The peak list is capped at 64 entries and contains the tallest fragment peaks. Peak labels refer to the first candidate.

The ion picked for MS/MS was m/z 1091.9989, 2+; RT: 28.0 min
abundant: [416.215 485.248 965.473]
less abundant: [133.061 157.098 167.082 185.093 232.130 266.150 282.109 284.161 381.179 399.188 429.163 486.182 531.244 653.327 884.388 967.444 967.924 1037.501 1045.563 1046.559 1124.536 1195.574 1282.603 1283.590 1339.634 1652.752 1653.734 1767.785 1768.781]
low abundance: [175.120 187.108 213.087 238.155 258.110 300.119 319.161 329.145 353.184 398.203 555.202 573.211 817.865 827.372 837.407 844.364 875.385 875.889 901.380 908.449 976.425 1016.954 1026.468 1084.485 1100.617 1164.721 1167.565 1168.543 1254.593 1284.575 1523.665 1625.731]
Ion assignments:
mz,ion
133.061,y1
157.098,int PS-28
167.082,int PS-18
185.093,int PS
187.108,int SV
213.087,int DP
232.130,y2
258.110,b3
266.150,int PSV-18
282.109,int DPS-18
284.161,int PSV
300.119,int DPS
319.161,y3
329.145,b4
353.184,int PGPT
398.203,y4-18
399.188,y4-17
416.215,y4
429.163,int PSED
485.248,b5
531.244,y5
817.865,b18-18^2+
837.407,b9
844.364,y8
875.385,b19-18^2+
875.889,b19-17^2+
884.388,b19^2+
901.380,y9
908.449,b10
967.444,b21-18^2+
967.924,b21-17^2+
976.425,b21^2+
1016.954,b22-18^2+
1037.501,b11
1124.536,b12
1195.574,b13
1282.603,b14
1339.634,b15
1652.752,b18
1767.785,b19
1768.781,b19 isotope
Proposed peptide: AGEARPGPTAESASGPSEDPSVN (99%)
Cleavages seen: 15 of 22
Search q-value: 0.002

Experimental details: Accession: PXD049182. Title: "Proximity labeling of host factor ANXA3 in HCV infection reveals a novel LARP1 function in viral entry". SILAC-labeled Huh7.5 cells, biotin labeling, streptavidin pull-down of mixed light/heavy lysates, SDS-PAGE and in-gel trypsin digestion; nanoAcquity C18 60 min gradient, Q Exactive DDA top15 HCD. Conditions of this sample: organism: Homo sapiens; hepatitis C virus; strain: Huh7.5; material: cell lysate streptavidin pull-down; extract: biotinylated proteins, streptavidin enrichment, in-gel trypsin digest. The peptides result from digestion with trypsin. Acquisition: HCD on Q Exactive.